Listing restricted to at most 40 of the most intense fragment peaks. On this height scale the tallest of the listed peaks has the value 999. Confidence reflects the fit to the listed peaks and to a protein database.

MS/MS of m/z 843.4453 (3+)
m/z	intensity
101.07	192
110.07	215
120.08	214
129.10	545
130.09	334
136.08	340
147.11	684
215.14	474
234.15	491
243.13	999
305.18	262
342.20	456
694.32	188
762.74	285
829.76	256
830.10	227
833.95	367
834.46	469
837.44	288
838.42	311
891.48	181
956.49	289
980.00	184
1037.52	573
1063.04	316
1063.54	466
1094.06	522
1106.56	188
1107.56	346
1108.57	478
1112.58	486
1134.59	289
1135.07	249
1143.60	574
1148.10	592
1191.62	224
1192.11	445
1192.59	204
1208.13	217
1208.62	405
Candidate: IEVLYEDEGFRSRQFAALVASK
Posterior probability: 0.90
Modified residues: none
Elemental formula: C114H178N30O35
Theoretical neutral mass: 2527.3071 Da
Matched intensity: 77%
Backbone bonds with an ion: 9 of 21
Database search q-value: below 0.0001
Taxon: Mus musculus
Neutral mass: 2527.314 Da
Residues the ladder does not order: Y5-D7, E8-L18
Labelled peaks: 101.07 is immonium Q, 120.08 is immonium F, 129.10 is y1-H2O, 130.09 is y1-NH3, 136.08 is immonium Y, 147.11 is y1, 215.14 is a2, 234.15 is y2, 243.13 is b2, 305.18 is y3, 342.20 is b3, 762.74 is y20+++, 833.95 is y15++, 834.46 is y15++ isotope, 837.44 is parent-H2O+++, 1037.52 is y18++, 1063.04 is b18++, 1063.54 is b18++ isotope, 1094.06 is y19++, 1112.58 is b19++, 1134.59 is y20-H2O++, 1135.07 is y20-NH3++, 1143.60 is y20++, 1148.10 is b20++, 1191.62 is b21++, 1192.11 is b21++ isotope, 1208.13 is y21++

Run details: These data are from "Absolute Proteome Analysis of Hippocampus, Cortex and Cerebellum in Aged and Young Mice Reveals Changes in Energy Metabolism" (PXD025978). The biological material was derived from Mus musculus. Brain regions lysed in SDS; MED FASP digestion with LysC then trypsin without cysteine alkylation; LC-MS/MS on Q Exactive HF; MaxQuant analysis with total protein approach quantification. Recorded for this sample: strain: C57BL/10J; extract: SDS lysate, MED FASP LysC and trypsin digest. Digestion enzyme: trypsin. Instrument used: Q Exactive HF. Fragmentation used: HCD.